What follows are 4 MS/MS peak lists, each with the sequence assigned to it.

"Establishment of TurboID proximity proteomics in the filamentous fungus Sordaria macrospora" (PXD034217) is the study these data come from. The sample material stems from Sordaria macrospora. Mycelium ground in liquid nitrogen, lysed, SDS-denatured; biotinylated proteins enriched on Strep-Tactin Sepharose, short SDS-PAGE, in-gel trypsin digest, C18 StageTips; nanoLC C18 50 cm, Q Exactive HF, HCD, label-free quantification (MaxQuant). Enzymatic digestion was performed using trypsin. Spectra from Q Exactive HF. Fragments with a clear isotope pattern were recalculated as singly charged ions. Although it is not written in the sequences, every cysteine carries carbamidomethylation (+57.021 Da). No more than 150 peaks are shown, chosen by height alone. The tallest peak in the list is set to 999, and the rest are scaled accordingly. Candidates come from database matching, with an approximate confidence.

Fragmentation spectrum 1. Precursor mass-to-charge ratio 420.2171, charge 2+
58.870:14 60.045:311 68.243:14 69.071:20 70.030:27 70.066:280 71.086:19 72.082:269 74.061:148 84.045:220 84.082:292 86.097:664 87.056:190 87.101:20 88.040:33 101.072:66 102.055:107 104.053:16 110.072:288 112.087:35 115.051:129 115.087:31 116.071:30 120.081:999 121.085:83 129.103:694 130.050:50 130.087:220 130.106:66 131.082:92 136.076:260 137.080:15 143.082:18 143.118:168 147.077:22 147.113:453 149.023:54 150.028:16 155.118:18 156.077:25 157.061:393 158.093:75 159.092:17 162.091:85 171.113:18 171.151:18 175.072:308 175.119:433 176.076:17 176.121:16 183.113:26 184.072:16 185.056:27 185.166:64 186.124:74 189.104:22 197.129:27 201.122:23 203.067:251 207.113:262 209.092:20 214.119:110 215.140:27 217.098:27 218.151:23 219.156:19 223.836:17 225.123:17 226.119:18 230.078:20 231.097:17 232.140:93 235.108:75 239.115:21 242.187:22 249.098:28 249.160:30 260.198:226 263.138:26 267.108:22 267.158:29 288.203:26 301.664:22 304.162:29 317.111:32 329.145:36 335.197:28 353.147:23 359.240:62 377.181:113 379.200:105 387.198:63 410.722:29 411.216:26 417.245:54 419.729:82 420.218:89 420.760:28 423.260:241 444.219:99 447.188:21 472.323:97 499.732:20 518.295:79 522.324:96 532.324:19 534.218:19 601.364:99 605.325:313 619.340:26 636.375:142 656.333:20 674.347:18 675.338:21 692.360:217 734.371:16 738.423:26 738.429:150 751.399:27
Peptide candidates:
1. FSSTLER, 0.99
Peak labels: imm(S) = 60.045; imm(T) = 74.061; imm(E-H2O) = 84.045; imm(L/I) = 86.097; imm(L/I) isotope = 87.101; imm(E) = 102.055; imm(R-NH3) = 112.087; imm(F) = 120.081; imm(F) isotope = 121.085; y1-NH3+ = 158.093; y1+ = 175.119; y1+ isotope = 176.121; a2+ = 207.113; b2-H2O+ = 217.098; b2+ = 235.108; y2+ = 304.162; prec-H2O++ = 411.216; y3+ = 417.245; prec++ = 420.218; y4+ = 518.295; y5+ = 605.325; y6-H2O+ = 674.347; y6-NH3+ = 675.338; y6+ = 692.360

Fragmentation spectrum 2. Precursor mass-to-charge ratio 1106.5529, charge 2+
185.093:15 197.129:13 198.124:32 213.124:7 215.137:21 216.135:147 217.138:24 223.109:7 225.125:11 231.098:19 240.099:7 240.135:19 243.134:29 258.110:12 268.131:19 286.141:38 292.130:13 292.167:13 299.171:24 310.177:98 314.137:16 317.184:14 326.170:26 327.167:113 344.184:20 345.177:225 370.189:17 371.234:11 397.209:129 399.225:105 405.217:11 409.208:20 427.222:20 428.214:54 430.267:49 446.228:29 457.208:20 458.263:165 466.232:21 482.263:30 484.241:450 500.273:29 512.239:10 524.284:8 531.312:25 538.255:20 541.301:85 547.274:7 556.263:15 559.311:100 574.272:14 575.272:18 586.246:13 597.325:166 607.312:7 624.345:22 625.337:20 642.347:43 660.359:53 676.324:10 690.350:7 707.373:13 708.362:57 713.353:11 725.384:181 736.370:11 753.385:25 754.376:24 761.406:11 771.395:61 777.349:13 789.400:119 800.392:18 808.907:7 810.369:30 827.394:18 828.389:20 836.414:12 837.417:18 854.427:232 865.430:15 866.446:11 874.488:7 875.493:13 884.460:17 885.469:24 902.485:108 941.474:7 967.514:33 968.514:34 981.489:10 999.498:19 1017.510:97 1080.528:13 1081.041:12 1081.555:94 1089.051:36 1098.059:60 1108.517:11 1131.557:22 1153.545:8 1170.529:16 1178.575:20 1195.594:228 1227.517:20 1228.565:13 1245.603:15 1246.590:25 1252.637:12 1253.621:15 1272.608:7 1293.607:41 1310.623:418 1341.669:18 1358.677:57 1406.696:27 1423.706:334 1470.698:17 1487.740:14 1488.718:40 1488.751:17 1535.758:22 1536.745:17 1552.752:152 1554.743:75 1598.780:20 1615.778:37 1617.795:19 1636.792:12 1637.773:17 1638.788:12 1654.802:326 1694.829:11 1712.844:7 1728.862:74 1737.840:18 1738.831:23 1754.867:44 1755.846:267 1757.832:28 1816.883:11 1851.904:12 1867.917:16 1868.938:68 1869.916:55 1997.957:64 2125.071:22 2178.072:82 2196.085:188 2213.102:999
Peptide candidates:
1. SKELTTEIDNNIEQISSYK, 0.99
Peak labels: internal LT-H2O = 197.129; b2-H2O+ = 198.124; internal LT = 215.137; b2+ = 216.135; b2+ isotope = 217.138; internal EL-H2O = 225.125; internal TE = 231.098; internal EQ-H2O = 240.099; internal EL = 243.134; internal EQ = 258.110; y2-H2O+ = 292.167; y2+ = 310.177; a3+ = 317.184; internal ELT-H2O = 326.170; b3-H2O+ = 327.167; internal ELT = 344.184; b3+ = 345.177; y3+ = 397.209; a4+ = 430.267; internal IDNN = 457.208; b4+ = 458.263; y4-H2O+ = 466.232; y4+ = 484.241; a5+ = 531.312; b5-H2O+ = 541.301; b5+ = 559.311; y5+ = 597.325; b6-H2O+ = 642.347; b6+ = 660.359; y6-H2O+ = 707.373; y6-NH3+ = 708.362; y6+ = 725.384; a7+ = 761.406; b7-H2O+ = 771.395; b7+ = 789.400; y7-H2O+ = 836.414; y7+ = 854.427; a8+ = 874.488; b8+ = 902.485; y8+ = 967.514; y8+ isotope = 968.514; b9-H2O+ = 999.498; b9+ = 1017.510; y9+ = 1081.555; b10+ = 1131.557; y10-NH3+ = 1178.575; y10+ = 1195.594; b11-NH3+ = 1228.565; b11+ = 1245.603; y11-NH3+ = 1293.607; y11+ = 1310.623; b12+ = 1358.677; y12+ = 1423.706; b13-NH3+ = 1470.698; y13+ = 1552.752; b14+ = 1615.778; b15+ = 1728.862; y16+ = 1867.917; y18+ = 2125.071

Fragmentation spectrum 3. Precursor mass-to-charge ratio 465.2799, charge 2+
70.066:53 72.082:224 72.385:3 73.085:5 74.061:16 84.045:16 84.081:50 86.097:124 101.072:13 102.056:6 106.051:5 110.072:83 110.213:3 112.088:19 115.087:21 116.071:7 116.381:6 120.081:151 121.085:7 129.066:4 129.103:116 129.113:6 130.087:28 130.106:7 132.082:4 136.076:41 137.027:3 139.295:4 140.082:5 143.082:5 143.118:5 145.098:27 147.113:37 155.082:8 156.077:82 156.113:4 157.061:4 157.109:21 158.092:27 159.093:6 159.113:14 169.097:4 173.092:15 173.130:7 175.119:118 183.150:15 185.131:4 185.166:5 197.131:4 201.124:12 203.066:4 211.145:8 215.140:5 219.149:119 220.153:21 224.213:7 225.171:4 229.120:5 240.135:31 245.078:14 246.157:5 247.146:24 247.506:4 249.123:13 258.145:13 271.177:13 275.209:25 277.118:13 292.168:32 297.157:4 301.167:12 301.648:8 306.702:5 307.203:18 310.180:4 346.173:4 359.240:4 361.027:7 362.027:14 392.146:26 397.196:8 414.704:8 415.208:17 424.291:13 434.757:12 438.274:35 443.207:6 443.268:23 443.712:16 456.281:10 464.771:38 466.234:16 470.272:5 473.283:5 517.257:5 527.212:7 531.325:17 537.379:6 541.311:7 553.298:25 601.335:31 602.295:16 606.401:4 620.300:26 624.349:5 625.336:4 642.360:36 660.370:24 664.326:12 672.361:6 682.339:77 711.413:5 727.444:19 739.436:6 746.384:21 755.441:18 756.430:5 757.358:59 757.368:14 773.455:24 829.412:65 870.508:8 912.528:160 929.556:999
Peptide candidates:
1. RLEAATLR, 0.90
Peak labels: imm(T) = 74.061; imm(E-H2O) = 84.045; imm(L/I) = 86.097; imm(E) = 102.056; imm(R-NH3) = 112.088; a1+ = 129.113; y1-H2O+ = 157.109; y1-NH3+ = 158.092; y1+ = 175.119; y2-NH3+ = 271.177; y4-NH3+ = 443.268; prec-H2O++ = 456.281; b4+ = 470.272; y5+ = 531.325; b5+ = 541.311; b6-H2O+ = 624.349; b6-NH3+ = 625.336; b6+ = 642.360; y6+ = 660.370; a7+ = 727.444; b7+ = 755.441; y7-NH3+ = 756.430; y7+ = 773.455; prec+ = 929.556

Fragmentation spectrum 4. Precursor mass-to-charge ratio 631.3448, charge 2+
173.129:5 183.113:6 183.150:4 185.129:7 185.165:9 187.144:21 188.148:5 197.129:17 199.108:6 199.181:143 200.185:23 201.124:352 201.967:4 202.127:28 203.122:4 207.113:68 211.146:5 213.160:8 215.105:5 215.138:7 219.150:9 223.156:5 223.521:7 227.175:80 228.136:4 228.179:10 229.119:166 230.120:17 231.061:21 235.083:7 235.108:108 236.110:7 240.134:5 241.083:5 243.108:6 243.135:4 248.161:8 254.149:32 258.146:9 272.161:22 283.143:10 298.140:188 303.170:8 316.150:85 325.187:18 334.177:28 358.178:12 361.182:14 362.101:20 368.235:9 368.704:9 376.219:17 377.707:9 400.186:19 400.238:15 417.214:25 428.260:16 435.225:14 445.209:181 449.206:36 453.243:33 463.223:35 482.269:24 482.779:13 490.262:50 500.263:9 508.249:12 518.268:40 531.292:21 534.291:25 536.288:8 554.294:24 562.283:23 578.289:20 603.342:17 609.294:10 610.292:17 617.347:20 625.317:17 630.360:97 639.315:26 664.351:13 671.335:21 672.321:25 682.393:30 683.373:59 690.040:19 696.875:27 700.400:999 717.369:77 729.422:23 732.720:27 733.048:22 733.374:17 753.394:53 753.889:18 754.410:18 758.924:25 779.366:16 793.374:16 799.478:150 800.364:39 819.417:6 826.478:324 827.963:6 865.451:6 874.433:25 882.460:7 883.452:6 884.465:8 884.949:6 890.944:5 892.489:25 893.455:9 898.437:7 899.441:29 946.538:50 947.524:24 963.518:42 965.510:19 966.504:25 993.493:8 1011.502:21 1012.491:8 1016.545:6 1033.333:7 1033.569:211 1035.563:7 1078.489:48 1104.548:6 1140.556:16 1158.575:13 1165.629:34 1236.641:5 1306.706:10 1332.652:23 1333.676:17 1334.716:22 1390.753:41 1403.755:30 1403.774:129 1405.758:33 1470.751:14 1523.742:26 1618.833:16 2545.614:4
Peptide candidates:
1. DISFVPLNQTK, 0.99
Peak labels: internal PL-CO = 183.150; internal VP = 197.129; a2+ = 201.124; a2+ isotope = 202.127; internal SF-CO = 207.113; internal PL = 211.146; internal LN = 228.136; b2+ = 229.119; b2+ isotope = 230.120; internal SF = 235.108; internal SF isotope = 236.110; internal NQ = 243.108; y2+ = 248.161; b3-H2O+ = 298.140; b3+ = 316.150; internal PLN = 325.187; internal SFV = 334.177; y3+ = 376.219; y7++ = 400.238; a4+ = 435.225; b4-H2O+ = 445.209; internal PLNQ = 453.243; b4+ = 463.223; y4+ = 490.262; a5+ = 534.291; internal PLNQT = 554.294; b5+ = 562.283; y5+ = 603.342; y6-H2O+ = 682.393; y6-NH3+ = 683.373; y6+ = 700.400; b7-H2O+ = 754.410; y8+ = 946.538; y9-NH3+ = 1016.545; y9+ = 1033.569